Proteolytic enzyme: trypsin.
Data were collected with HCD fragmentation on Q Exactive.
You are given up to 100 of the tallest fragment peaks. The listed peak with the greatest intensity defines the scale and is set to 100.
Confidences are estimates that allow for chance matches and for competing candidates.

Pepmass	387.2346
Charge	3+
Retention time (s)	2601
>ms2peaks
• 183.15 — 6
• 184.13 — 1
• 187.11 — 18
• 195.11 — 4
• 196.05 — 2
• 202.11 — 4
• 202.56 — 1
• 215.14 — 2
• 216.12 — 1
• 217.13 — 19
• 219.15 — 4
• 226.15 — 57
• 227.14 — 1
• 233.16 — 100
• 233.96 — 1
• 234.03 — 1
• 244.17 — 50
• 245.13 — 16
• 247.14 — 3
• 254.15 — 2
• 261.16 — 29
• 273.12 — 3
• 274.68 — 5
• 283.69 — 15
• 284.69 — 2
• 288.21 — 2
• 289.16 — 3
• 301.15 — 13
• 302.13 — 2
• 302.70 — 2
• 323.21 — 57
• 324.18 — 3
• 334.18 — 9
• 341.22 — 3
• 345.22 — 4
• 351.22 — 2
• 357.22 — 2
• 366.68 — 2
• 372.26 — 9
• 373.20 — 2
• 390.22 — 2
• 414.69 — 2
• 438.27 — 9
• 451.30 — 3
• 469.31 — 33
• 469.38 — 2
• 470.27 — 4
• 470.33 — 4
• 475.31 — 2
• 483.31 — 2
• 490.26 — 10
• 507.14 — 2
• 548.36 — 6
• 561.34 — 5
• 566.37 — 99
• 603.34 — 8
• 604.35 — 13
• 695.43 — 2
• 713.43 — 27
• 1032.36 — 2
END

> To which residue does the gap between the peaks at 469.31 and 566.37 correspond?
A residue mass of 97.05, that of proline (P), matches the observed gap of 97.06.

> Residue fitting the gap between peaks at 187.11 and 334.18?
The step is 147.07; phenylalanine (F) has residue mass 147.07 and matches it.

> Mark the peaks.
* 244.17 = y2 +PK
* 372.26 = y3 +K
* 469.31 = y4 +P
* 566.37 = y5 +P
* 283.69 = y5++
* 713.43 = y6 +F
* 357.22 = y6++
* 187.11 = b2 +SV
* 334.18 = b3 +F
* 226.15 = y2-H2O
* 227.14 = y2-NH3
* 451.30 = y4-H2O
* 323.21 = internal-PPK

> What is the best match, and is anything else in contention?
1) SVFIFPPKPK | 0.90
2) SVFLFPPKPK | 0.10

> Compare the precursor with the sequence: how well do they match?
Calc. m/z 387.2340, error +1.6 ppm.